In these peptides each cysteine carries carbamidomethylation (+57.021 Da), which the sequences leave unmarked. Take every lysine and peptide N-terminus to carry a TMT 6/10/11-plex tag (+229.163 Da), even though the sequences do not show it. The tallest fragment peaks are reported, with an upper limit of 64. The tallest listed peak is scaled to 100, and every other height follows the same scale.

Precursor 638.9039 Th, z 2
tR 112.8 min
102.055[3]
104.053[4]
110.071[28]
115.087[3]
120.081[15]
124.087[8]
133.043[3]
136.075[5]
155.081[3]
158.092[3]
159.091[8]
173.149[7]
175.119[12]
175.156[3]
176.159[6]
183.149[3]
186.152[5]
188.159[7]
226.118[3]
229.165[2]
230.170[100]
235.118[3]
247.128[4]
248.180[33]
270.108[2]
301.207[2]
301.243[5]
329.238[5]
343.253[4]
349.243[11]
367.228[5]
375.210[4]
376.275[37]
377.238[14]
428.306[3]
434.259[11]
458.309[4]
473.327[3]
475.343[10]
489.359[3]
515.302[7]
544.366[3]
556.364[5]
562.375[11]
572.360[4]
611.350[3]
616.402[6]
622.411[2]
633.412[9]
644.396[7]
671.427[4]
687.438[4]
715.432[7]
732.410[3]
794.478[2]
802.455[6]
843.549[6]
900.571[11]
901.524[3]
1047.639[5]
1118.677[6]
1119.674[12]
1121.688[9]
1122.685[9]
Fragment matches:
ion	m/z
y1	376.275
y2	475.343
y3	562.375
y4	633.412
y6	843.549
y7	900.571
b1	377.238
b2	434.259
b4	644.396
b5	715.432
b7	901.524
y3-H2O	544.366
a1	349.243
a4	616.402
a5	687.438
imm(F)	120.081
cleaved tag	230.170
Proposed sequence: FGPLASVK (99%)
Theoretical neutral mass: 1275.7957 Da; Precursor error: -1.9 ppm; Explained intensity: 49%; Protein match: U2 snRNP-associated SURP motif-containing protein (U2surp, Q6NV83); Location: 297-304; Measured neutral mass: 1275.793 Da; Stretches of unproven order: P3-L4

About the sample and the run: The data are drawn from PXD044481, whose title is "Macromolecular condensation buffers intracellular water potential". The sample is from Mus musculus. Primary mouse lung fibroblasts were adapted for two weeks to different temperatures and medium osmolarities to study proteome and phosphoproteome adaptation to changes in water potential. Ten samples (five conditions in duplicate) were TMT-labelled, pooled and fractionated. Sample details: material: primary lung fibroblasts; tmt channels: control, hypoosmotic, hyperosmotic, low temperature, high temperature (duplicates) mixed in one run. The protease here was trypsin. These are HCD spectra acquired on Q Exactive.